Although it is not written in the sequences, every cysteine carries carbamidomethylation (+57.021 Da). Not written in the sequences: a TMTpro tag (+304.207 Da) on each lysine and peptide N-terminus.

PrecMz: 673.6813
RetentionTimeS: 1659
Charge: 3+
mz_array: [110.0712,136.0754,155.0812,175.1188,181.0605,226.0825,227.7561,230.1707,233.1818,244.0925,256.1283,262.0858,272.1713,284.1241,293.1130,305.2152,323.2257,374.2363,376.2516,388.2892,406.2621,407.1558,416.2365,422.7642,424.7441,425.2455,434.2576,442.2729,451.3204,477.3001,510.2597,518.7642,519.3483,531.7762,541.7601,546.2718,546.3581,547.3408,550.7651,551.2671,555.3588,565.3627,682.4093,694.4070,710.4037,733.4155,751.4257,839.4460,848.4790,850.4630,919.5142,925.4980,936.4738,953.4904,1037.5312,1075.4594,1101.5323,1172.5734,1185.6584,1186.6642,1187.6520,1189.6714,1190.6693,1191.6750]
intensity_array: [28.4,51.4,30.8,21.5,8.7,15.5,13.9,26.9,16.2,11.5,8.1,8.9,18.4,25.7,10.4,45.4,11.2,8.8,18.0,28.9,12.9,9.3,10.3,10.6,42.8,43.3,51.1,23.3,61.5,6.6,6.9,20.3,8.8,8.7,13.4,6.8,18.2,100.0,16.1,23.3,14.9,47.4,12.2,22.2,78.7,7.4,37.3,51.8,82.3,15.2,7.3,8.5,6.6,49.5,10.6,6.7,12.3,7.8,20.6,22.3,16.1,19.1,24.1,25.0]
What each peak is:
- b2, 547.3408
- y5, 848.4790
- b3, 710.4037
- y1, 451.3204
- b4, 839.4460
- imm. Y, 136.0754
- b1, 434.2576
- b5, 953.4904
- y2, 565.3627
- cleaved tag, 305.2152
- y5++ 13C, 425.2455
- y5++, 424.7441
- y4, 751.4257
- int(PG), 155.0812
- int(PGE), 284.1241
- y3, 694.4070
- int(EN-H2O), 226.0825
- a1, 406.2621
- a3, 682.4093
- int(EN), 244.0925
- int(YE), 293.1130
- int(YEN), 407.1558
- int(NM[Oxidation]), 262.0858
- a2, 519.3483
- a5, 925.4980
- y4-H2O, 733.4155
- y6, 919.5142
Top candidate: EIYENM[Oxidation]APGENK (prob. 99%)
Formula: C75[13C]14H141N17[15N]4O29S
Intensity explained: 62%
Cleavages seen: 11 of 11
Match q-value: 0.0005
From protein: 26S proteasome non-ATPase regulatory subunit 2 (PSMD2, Q13200)
Position in protein: 108-119
Organism: Homo sapiens
Neutral mass: 2018.022 Da
Residues whose order the peaks leave open: none

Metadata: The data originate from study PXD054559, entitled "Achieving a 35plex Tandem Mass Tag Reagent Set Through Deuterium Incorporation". Organism of origin: Homo sapiens. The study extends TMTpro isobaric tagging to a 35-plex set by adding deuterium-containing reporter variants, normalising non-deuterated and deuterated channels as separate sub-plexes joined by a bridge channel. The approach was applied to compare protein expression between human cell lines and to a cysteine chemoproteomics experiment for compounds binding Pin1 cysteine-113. Experimental condition: material: cells. Enzymatic digestion was performed using trypsin. Fragmentation type: HCD.